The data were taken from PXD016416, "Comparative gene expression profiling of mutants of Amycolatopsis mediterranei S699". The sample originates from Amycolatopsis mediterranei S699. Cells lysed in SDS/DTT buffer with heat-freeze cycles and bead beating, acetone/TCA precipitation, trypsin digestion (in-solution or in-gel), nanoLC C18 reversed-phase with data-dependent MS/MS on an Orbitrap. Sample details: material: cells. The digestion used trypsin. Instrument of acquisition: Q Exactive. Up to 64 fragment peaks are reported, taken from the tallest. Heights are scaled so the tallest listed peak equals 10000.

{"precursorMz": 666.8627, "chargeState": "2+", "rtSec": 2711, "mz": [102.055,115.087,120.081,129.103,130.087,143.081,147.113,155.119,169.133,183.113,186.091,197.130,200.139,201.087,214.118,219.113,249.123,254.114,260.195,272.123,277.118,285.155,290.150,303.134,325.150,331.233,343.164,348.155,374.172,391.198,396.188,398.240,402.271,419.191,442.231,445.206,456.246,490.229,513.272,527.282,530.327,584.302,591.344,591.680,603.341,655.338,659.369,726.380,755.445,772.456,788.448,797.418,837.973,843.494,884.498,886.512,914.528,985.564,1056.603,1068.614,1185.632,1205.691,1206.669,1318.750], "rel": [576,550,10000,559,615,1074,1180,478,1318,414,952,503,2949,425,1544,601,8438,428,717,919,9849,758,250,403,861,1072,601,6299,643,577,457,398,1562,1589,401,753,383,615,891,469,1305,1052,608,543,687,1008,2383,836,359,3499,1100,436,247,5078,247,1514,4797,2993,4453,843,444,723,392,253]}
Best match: FEAAAALEQAALK - firm, 99%
Modifications: none
Elemental formula: C60H97N15O19
Error: +1.7 ppm
Explained intensity: 75%
Bonds covered: 11 of 12
Protein's organism: Amycolatopsis mediterranei
Residues whose order the peaks leave open: F1-E2
Peaks accounted for: 120.081 imm(F) | 277.118 b2 | 249.123 a2 | 348.155 b3 | 843.494 y8 | 914.528 y9 | 1056.603 y11 | 772.456 y7 | 985.564 y10 | 659.369 y6 | 419.191 b4 | 402.271 y4 | 214.118 internal AAA | 530.327 y5 | 147.113 y1 | 143.081 internal AA | 331.233 y3 | 272.123 internal EAA | 285.155 internal AAAA | 260.195 y2 | 130.087 y1-NH3 | 490.229 b5 | 391.198 a4 | 102.055 imm(E) | 129.103 y1-H2O | 115.087 internal AA-CO | 254.114 internal EAA-H2O | 201.087 internal EA | 442.231 internal ALEQ
Apparently also in the isolation window: NIPVGTVIHAIELRPGGGAK, charge 3, m/z 667.05; its peaks: 755.445 y8 | 884.498 y9 | 1068.614 y11 | 1318.750 y13